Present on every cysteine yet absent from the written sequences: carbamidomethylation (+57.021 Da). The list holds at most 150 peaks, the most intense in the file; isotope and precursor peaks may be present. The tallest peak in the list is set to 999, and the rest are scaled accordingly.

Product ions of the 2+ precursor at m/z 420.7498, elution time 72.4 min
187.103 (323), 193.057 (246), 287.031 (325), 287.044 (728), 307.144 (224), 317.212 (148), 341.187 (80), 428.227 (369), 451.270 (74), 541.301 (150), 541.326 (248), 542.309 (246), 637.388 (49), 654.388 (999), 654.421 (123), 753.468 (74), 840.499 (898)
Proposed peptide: SVIISHGK, probability 99%
Modifications: none
Calculated monoisotopic mass: 839.4865 Da
Mass error: -1.7 ppm
Explained intensity: 38%
Bond coverage: 5 of 7
Protein: Phosphate acyltransferase (plsX, O24993)
Residues: 286-293
Observed mass: 839.485 Da
Order not shown by the fragments: H6-K8
Assigned peaks: 187.103: b2+, 341.187: y3+, 428.227: y4+, 541.301: y5+, 654.388: y6+, 753.468: y7+

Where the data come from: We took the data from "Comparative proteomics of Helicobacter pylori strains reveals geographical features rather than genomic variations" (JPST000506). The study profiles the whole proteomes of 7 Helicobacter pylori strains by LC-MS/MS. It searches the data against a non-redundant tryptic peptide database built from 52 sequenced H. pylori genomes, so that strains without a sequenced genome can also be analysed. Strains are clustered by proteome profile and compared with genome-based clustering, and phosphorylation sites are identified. Recorded for this sample: organism: Helicobacter pylori. Protein digestion was performed with trypsin.